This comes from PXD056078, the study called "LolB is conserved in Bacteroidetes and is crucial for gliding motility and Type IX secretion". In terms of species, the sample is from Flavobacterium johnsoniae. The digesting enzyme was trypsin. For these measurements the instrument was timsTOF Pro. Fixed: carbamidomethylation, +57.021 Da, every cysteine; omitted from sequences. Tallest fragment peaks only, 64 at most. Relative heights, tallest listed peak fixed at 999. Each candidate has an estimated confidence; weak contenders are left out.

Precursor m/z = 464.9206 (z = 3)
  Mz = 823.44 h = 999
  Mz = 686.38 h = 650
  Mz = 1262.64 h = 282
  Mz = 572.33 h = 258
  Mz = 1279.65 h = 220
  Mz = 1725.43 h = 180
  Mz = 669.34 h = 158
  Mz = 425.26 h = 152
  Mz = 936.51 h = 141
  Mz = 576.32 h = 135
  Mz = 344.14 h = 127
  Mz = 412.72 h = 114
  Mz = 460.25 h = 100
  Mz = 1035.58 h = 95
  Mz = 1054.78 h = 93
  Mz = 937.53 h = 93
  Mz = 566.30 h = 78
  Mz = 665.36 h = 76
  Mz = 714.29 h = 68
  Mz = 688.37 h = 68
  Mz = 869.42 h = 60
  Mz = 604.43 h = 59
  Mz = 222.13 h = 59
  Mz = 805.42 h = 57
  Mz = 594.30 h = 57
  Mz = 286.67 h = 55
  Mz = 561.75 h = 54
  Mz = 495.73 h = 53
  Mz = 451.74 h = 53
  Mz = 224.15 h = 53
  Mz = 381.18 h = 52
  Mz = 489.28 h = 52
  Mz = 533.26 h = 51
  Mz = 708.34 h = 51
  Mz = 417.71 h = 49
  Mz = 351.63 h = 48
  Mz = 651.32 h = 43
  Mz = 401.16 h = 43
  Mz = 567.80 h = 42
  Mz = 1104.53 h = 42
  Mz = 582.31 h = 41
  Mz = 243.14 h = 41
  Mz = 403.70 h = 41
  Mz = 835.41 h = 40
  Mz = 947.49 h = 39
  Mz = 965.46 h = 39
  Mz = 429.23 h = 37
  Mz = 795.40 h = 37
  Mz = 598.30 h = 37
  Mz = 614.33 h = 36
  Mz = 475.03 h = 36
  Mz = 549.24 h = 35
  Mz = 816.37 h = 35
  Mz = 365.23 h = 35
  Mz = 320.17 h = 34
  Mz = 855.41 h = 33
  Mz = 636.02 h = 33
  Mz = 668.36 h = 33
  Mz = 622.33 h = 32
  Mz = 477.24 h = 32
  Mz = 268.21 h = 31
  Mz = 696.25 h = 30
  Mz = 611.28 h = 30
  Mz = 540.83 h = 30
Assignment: LEDVLHNFHLR - 99%
Mods: none | Chemical formula: C63H97N19O17 | Mass error: +6.4 ppm | Share of listed intensity explained: 56% | Bonds covered: 8 of 10 | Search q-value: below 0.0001 | Observed mass: 1391.740 Da
Interpreted peaks:
  Mz = 823.44 h = 999 ion = y6
  Mz = 686.38 h = 650 ion = y5
  Mz = 1262.64 h = 282 ion = y10-NH3
  Mz = 572.33 h = 258 ion = y4
  Mz = 1279.65 h = 220 ion = y10
  Mz = 1725.43 h = 180 ion = ?
  Mz = 669.34 h = 158 ion = y5-NH3
  Mz = 425.26 h = 152 ion = y3
  Mz = 936.51 h = 141 ion = y7
  Mz = 576.32 h = 135 ion = ?
  Mz = 344.14 h = 127 ion = internal EDV
  Mz = 412.72 h = 114 ion = ?
  Mz = 460.25 h = 100 ion = y7-NH3(2+)
  Mz = 1035.58 h = 95 ion = y8
  Mz = 1054.78 h = 93 ion = ?
  Mz = 937.53 h = 93 ion = ?
  Mz = 566.30 h = 78 ion = ?
  Mz = 665.36 h = 76 ion = ?
  Mz = 714.29 h = 68 ion = ?
  Mz = 688.37 h = 68 ion = ?
  Mz = 869.42 h = 60 ion = ?
  Mz = 604.43 h = 59 ion = ?
  Mz = 222.13 h = 59 ion = ?
  Mz = 805.42 h = 57 ion = ?
  Mz = 594.30 h = 57 ion = ?
  Mz = 286.67 h = 55 ion = y4(2+)
  Mz = 561.75 h = 54 ion = ?
  Mz = 495.73 h = 53 ion = ?
  Mz = 451.74 h = 53 ion = ?
  Mz = 224.15 h = 53 ion = ?
  Mz = 381.18 h = 52 ion = ?
  Mz = 489.28 h = 52 ion = ?
  Mz = 533.26 h = 51 ion = ?
  Mz = 708.34 h = 51 ion = ?
  Mz = 417.71 h = 49 ion = ?
  Mz = 351.63 h = 48 ion = ?
  Mz = 651.32 h = 43 ion = ?
  Mz = 401.16 h = 43 ion = ?
  Mz = 567.80 h = 42 ion = ?
  Mz = 1104.53 h = 42 ion = ?
  Mz = 582.31 h = 41 ion = ?
  Mz = 243.14 h = 41 ion = b2
  Mz = 403.70 h = 41 ion = y6-NH3(2+)
  Mz = 835.41 h = 40 ion = ?
  Mz = 947.49 h = 39 ion = ?
  Mz = 965.46 h = 39 ion = ?
  Mz = 429.23 h = 37 ion = ?
  Mz = 795.40 h = 37 ion = ?
  Mz = 598.30 h = 37 ion = ?
  Mz = 614.33 h = 36 ion = ?
  Mz = 475.03 h = 36 ion = ?
  Mz = 549.24 h = 35 ion = ?
  Mz = 816.37 h = 35 ion = ?
  Mz = 365.23 h = 35 ion = ?
  Mz = 320.17 h = 34 ion = ?
  Mz = 855.41 h = 33 ion = ?
  Mz = 636.02 h = 33 ion = ?
  Mz = 668.36 h = 33 ion = ?
  Mz = 622.33 h = 32 ion = ?
  Mz = 477.24 h = 32 ion = ?
  Mz = 268.21 h = 31 ion = ?
  Mz = 696.25 h = 30 ion = ?
  Mz = 611.28 h = 30 ion = ?
  Mz = 540.83 h = 30 ion = ?